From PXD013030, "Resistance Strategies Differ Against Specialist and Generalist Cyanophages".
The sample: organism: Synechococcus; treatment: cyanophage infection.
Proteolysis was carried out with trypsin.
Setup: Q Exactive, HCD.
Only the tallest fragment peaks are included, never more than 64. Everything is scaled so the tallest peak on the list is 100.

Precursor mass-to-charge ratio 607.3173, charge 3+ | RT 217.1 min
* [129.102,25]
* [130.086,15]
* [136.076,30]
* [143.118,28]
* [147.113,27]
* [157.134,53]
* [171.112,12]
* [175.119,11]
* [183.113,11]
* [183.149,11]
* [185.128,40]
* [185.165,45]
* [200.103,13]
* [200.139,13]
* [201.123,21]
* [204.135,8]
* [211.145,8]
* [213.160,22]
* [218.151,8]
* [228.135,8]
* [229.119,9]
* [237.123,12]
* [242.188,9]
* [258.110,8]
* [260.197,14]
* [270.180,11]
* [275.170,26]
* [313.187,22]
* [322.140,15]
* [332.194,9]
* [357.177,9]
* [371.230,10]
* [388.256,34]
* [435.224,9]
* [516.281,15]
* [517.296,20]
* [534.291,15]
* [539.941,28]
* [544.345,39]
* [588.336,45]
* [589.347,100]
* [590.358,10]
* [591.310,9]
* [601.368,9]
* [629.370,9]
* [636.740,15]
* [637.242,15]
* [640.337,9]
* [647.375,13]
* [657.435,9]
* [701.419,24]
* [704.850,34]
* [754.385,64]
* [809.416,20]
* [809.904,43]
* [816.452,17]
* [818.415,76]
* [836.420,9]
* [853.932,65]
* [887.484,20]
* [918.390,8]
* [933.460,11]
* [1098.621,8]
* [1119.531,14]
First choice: LAQVEQLEADLAEQLK + a sodium ion in place of a proton (+21.982 Da) (site open) - probable, 90%
Neutral mass: 1818.930 Da
Peak assignments:
ion	m/z
y14^2	818.42
y15^2	853.93
y13^2	754.39
a2	157.13
y5	588.34
y14-NH3^2	809.90
b2	185.13
y3	388.26
y12^2	704.85
y1	147.11
y1-H2O	129.10
y6	701.42
b3	313.19
internal-VE-CO	201.12
y4	517.30
y14-H2O^2	809.42
y8	887.48
y7	816.45
y1-NH3	130.09
y2	260.20
b10	1119.53
internal-AQ	200.10
internal-QV-CO	200.14
b8	933.46
y3-NH3	371.23
internal-QVE	357.18
internal-VE	229.12
y2-H2O	242.19
internal-QV	228.14
internal-EQ	258.11